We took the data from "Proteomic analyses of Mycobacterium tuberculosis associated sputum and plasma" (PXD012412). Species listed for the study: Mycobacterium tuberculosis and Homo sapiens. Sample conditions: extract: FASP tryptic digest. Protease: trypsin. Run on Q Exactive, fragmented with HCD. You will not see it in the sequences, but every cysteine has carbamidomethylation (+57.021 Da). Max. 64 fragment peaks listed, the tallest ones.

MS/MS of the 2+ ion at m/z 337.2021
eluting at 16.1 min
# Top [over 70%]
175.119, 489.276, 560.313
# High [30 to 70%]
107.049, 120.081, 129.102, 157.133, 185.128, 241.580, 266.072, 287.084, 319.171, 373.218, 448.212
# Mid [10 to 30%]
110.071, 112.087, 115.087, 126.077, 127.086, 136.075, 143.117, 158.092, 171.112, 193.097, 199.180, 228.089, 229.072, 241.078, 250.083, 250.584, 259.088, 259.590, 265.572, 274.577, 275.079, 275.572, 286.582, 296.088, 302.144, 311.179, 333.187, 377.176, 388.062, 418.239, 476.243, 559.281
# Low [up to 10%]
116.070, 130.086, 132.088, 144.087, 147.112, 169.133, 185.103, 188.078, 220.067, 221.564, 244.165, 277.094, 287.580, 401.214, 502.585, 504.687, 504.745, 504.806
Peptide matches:
1. IAAVGSR | firm, 98%
Matched intensity: 36%
Bond coverage: 5 of 6
Organism: Homo sapiens
Ions assigned:
- y1, 175.119
- y3, 319.171
- y4, 418.239
- y5, 489.276
- y6, 560.313
- b2, 185.128
- y1-17, 158.092
- y3-17, 302.144
- y4-17, 401.214
- a2, 157.133
- immonium R-17, 112.087